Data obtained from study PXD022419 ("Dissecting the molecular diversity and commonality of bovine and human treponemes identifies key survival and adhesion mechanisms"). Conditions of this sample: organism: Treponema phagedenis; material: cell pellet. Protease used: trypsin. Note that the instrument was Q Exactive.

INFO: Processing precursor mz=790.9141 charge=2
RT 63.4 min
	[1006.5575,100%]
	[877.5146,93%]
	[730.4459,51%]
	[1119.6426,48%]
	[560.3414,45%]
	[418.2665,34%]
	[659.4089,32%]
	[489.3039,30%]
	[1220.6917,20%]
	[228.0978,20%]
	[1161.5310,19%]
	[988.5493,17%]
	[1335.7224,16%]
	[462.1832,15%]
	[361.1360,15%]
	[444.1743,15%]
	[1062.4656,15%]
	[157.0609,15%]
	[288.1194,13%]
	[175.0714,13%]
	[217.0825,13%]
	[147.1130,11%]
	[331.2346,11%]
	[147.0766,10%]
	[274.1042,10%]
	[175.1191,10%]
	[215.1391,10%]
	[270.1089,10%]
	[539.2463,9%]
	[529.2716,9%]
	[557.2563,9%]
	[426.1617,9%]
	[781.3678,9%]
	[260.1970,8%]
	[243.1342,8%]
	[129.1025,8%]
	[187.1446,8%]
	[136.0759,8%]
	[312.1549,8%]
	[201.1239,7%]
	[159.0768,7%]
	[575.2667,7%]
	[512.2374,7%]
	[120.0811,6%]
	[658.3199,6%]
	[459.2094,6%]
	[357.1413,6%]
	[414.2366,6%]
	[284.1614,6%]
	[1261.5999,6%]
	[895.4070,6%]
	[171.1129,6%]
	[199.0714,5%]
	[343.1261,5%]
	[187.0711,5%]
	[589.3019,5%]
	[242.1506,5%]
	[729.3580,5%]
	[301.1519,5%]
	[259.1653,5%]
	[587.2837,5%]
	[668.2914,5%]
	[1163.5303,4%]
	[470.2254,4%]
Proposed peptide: SSADTLEFAVAASALK (0.99)
Molecular formula: C69H113N17O25
Calculated monoisotopic mass: 1579.8094 Da
Share of listed intensity explained: 81%
Bond coverage: 14 of 15
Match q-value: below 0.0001
From protein: Kinase, PfkB family (FUT82_03075, A0A0B7GU92)
Observed mass: 1579.814 Da
Stretches of unproven order: none
Assigned peaks: y_1 +K 147.11, y_2 +L 260.20, y_3 +A 331.23, y_4 +S 418.27, y_5 +A 489.30, y_6 +A 560.34, y_7 +V 659.41, y_8 +A 730.45, y_9 +F 877.51, y_10 +E 1006.56, y_11 +L 1119.64, y_12 +T 1220.69, y_13 +D 1335.72, b_2 +SS 175.07, b_4 +AD 361.14, b_5 +T 462.18, b_6 +L 575.27, y_1-H2O 129.10, y_10-H2O 988.55, b_2-H2O 157.06, b_3-H2O 228.10, b_4-H2O 343.13, b_5-H2O 444.17, b_6-H2O 557.26, a_2 147.08, SA internal 159.08, AV internal 171.11, AD internal 187.07, TL-CO internal 187.14, DT-H2O internal 199.07, TL internal 215.14, DT internal 217.08, AVA internal 242.15, LE internal 243.13, ADT-H2O internal 270.11, SAD internal 274.10, ADT internal 288.12, AASA internal 301.15, DTLE internal 459.21, imm F 120.08